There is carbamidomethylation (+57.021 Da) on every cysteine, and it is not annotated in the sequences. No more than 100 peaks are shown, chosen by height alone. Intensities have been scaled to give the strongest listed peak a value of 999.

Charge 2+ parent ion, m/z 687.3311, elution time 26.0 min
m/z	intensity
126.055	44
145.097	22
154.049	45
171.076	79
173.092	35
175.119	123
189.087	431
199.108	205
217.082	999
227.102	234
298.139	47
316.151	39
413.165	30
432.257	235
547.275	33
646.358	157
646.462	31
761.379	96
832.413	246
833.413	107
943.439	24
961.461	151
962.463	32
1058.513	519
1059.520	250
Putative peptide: SEVPEADVDKER
Match confidence: very strong, 99%
Modified residues: none
Intensity explained: 93%
Bond coverage: 8 of 11
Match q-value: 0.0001
Observed mass: 1372.648 Da
Peak identities: 175.119 y1 +R, 432.257 y3 +KE, 646.358 y5 +VD, 761.379 y6 +D, 832.413 y7 +A, 961.461 y8 +E, 1058.513 y9 +P, 217.082 b2 +SE, 316.151 b3 +V, 298.139 b3-H2O, 189.087 a2, 199.108 internal-PE-CO, 227.102 internal-PE, 413.165 internal-PEAD, 833.413 y7 M+1, 962.463 y8 M+1, 1059.520 y9 M+1

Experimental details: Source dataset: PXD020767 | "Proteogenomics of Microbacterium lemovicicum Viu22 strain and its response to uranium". Organism(s): Microbacterium sp. LEw-1055. The sample: strain: Viu22. Protein cleavage by trypsin. Data acquired on Q Exactive HF.